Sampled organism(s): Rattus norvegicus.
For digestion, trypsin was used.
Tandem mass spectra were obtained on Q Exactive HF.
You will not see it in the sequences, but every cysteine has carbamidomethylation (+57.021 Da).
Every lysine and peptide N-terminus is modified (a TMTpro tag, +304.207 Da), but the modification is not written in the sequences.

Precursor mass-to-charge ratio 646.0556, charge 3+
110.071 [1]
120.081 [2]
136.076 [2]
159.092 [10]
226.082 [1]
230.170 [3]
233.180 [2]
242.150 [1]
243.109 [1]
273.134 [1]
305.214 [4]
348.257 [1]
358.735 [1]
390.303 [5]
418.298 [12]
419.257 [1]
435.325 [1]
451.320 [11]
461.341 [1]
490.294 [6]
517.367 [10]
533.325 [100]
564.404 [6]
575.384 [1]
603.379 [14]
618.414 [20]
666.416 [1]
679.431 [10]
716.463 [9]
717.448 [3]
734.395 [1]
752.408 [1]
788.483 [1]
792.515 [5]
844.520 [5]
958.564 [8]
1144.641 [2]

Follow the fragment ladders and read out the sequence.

Precursor neutral mass is 1935.145 Da (m/z 646.0556, charge state 3+).

The y series goes from the C-terminus, and its starting value is water plus a proton (19.018):
y1 451.320: +432.302 = K(+304.21)
y2 564.404: +113.084 = L/I
y3 679.431: +115.027 = D
y4 792.515: +113.084 = L/I
From: last y ion; to: whole peptide (MH+); difference: 1143.64 = a stretch of undetermined residues

The b ions, taken from the N-terminus, build up from a proton (1.007):
b1 419.257: +418.250 = N with the terminal +304.21
b2 490.294: +71.037 = A
b3 603.379: +113.085 = L/I
b4 716.463: +113.084 = L/I
b5 844.520: +128.057 = Q
b6 958.564: +114.044 = N
b7 1144.641: +186.077 = W

Record: peptide NALLQNWLDIK, matched; mass 1935.144 Da, calculated. Telling L from I takes more than these masses.

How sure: secure, 99%
Ions assigned: y1 451.320 | y2 564.404 | y3 679.431 | y4 792.515 | b1 419.257 | b2 490.294 | b3 603.379 | b4 716.463 | b5 844.520 | b6 958.564 | b7 1144.641 | a3 575.384 | imm(W) 159.092 | cleaved tag 305.214